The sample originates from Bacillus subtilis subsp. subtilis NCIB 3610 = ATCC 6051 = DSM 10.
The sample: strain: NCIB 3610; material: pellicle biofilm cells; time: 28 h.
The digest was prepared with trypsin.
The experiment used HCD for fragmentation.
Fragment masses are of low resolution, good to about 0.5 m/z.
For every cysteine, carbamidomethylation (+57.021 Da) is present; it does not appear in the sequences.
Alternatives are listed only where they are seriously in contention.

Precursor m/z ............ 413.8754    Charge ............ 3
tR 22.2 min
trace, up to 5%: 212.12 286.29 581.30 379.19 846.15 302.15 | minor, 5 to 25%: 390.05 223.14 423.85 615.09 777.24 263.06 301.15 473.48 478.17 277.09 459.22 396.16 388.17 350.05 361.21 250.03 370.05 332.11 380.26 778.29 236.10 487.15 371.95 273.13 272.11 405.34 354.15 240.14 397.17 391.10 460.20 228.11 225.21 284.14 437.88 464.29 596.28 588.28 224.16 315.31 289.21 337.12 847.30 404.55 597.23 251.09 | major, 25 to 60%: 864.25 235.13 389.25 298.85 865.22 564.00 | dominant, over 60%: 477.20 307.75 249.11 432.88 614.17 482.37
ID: LYVSYHSTNR (prob. 0.99)
Elemental formula: C55H82N16O17; Precursor mass error: -0.0 ppm; Matched intensity: 59%; Cleavages seen: 6 of 9; Protein: Uncharacterized protein YjcM (yjcM, O31635); Location: 377-386; Order not shown by the fragments: S7-R10
Assignments: 249.11 is a2 | 272.11 is y2-NH3 | 277.09 is b2 | 307.75 is y5++ | 380.26 is y6-H2O++ | 389.25 is y6++ | 432.88 is y7++ | 477.20 is y4 | 478.17 is y4 M+1 | 482.37 is y8++ | 564.00 is y9++ | 614.17 is y5 | 615.09 is y5 M+1 | 777.24 is y6 | 778.29 is y6 M+1 | 847.30 is y7-NH3 | 864.25 is y7 | 865.22 is y7 M+1